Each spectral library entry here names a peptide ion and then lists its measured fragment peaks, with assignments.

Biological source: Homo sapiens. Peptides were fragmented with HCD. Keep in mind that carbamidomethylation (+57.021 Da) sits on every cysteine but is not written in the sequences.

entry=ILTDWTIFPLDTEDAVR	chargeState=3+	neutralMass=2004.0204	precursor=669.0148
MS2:
(147.1124, 8)
(159.0909, 26) W immonium
(171.1129, 9) int. AV
(173.1277, 15)
(175.1187, 34) y1
(183.1487, 37)
(185.1650, 7)
(199.1798, 16) a2
(201.1227, 11)
(213.1604, 7)
(215.1388, 11) int. LT
(227.1742, 31) b2
(228.1327, 8)
(263.1388, 14)
(274.1868, 14) y2
(304.1307, 7)
(326.1134, 8)
(326.1713, 12) int. PLD
(345.2244, 9) y3
(361.0241, 11)
(403.1095, 14)
(460.2510, 12) y4
(486.1982, 10)
(508.2562, 16) y9^2
(627.3836, 10)
(690.3383, 39) y6
(712.3659, 11) b6-18
(730.3785, 11) b6
(805.3616, 71) y7
(823.4178, 11)
(825.4565, 10) b7-18
(918.4470, 31) y8
(1015.5049, 100) y9
(1046.5909, 14)
Estimated confidence: 0.99

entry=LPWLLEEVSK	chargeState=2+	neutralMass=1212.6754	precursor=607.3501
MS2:
(125.0721, 6)
(129.1034, 5) y1-18
(130.0877, 3) y1-17
(132.0820, 2)
(147.1141, 5) y1
(159.0930, 15) W immonium
(170.0615, 2)
(183.1508, 23) a2
(211.1459, 18) b2
(216.1362, 3) y2-18
(234.1468, 15) y2
(239.0966, 2)
(240.0996, 2)
(243.1364, 2) int. LE
(255.1510, 3)
(256.1464, 18) int. PW-28
(258.1109, 3)
(259.0950, 1) int. EE
(268.1674, 1)
(272.1780, 7) int. WL-28
(280.1683, 1)
(283.1458, 1)
(284.1417, 35) int. PW
(300.1732, 5) int. WL
(333.2161, 8) y3
(339.1682, 2)
(356.2210, 1) int. LLE
(357.1802, 2)
(358.1654, 2) int. EEV
(372.1794, 4) int. LEE
(397.2265, 28) b3
(413.2582, 1) int. WLL
(429.2866, 1)
(444.2477, 3) y4-18
(462.2593, 8) y4
(471.2507, 3) int. LEEV
(479.7696, 1)
(482.3166, 4) a4
(485.2642, 3) int. LLEE
(493.7677, 5) y8-17^2
(502.2808, 4) y8^2
(510.3128, 9) b4
(541.8007, 3) y9-18^2
(550.8078, 100) y9^2
(556.3394, 1)
(573.2908, 2) y5-18
(584.3373, 3)
(591.3036, 16) y5
(598.3597, 3)
(598.8677, 3)
(623.3983, 1) b5
(639.3497, 3)
(647.4310, 3)
(671.3532, 2)
(686.3745, 1) y6-18
(704.3880, 48) y6
(752.4331, 2) b6
(765.4392, 1)
(768.3976, 5) int. PWLLEE
(770.4109, 2)
(799.4638, 2) y7-18
(817.4731, 62) y7
(857.5707, 12)
(867.4687, 3)
(881.4824, 3) b7
(928.4981, 2)
(956.6368, 2)
(980.5468, 1) b8
(985.5472, 1) y8-18
(1003.5538, 58) y8
(1100.6085, 12) y9
Estimated confidence: 0.99

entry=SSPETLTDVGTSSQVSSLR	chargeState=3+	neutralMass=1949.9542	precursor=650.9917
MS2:
(129.0663, 7)
(129.1026, 4)
(136.0763, 3)
(147.0767, 19) a2
(159.0768, 3) int. GT
(171.0766, 3) int. TS-18
(175.0711, 15) b2
(175.1190, 17) y1
(185.9362, 3)
(187.1060, 3) int. VS
(187.1443, 6)
(189.0863, 3) int. TS
(199.1080, 17) int. PE-28
(200.2494, 3)
(200.6212, 3)
(216.0977, 6) int. SQ
(217.0815, 5) int. TD
(227.1028, 36) int. PE
(281.9618, 3)
(288.2035, 6) y2
(310.1393, 14) int. PET-18
(328.1503, 25) int. PET
(375.2344, 18) y3
(380.2016, 3) y7-17^2
(414.2263, 4)
(423.2239, 6) y8-18^2
(432.2072, 4)
(434.7219, 5)
(441.2356, 4) int. PETL
(462.2663, 100) y4
(478.2372, 6)
(483.2349, 6)
(502.7673, 5)
(524.2709, 5)
(526.7537, 4)
(555.1948, 4)
(561.3371, 89) y5
(639.3077, 13)
(657.3045, 34) int. PETLTD
(672.3733, 6) y6-17
(689.3911, 41) y6
(709.2109, 7)
(716.3428, 5) b7
(776.4234, 44) y7
(813.3823, 8)
(827.4469, 6)
(863.4581, 36) y8
(964.5114, 8) y9
(967.0273, 4)
(975.9919, 4)
(977.4977, 5)
(981.4804, 4)
(985.4924, 5)
(1003.5157, 22) y10-18
(1021.5297, 46) y10
Estimated confidence: 0.99